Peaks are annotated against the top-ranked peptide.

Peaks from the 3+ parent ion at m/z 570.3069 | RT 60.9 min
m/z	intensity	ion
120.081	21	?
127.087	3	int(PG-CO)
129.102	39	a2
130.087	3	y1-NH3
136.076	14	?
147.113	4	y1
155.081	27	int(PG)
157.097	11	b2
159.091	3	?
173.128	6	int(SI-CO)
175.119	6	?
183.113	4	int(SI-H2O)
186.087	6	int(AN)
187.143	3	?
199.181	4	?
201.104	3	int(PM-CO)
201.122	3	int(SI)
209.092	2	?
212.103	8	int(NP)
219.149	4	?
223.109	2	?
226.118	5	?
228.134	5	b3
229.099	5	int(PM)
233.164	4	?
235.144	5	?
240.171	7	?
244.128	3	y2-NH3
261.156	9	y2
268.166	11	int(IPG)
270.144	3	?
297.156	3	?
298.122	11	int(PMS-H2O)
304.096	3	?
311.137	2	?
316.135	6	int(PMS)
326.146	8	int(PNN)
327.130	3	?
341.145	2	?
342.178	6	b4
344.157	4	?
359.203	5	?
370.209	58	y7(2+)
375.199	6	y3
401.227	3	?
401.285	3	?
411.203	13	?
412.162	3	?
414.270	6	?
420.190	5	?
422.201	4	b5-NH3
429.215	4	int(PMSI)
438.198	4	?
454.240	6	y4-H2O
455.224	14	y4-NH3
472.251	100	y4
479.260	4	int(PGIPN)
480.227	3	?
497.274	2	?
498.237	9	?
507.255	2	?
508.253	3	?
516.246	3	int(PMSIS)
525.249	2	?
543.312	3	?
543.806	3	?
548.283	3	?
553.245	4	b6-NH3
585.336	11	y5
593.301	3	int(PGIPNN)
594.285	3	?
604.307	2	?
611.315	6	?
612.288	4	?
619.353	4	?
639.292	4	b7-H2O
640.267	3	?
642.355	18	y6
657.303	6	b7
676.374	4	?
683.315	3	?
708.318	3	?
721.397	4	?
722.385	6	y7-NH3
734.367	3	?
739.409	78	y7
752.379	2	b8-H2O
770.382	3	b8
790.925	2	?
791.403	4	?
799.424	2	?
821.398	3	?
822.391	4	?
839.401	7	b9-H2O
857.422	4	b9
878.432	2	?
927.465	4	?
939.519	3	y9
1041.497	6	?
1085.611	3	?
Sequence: GVANPMSISIPGIPNNK (confidence 0.99)
PTMs: none; Theoretical neutral mass: 1707.8978 Da; Mass error: +0.6 ppm; Cleavages seen: 13 of 16; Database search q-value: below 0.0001; Measured neutral mass: 1707.899 Da

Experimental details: In terms of species, the sample is from Maribacter sp. MAR_2009_72. Sample conditions: strain: MAR_2009_72 (DSM 29384); material: cells; medium: HaHa_100V with 0.3 g/L casamino acids; treatment: galactose; dose: 2 g/L; time: harvest at OD600 0.25. Cleavage enzyme: trypsin. Data were collected with HCD fragmentation on Q Exactive HF.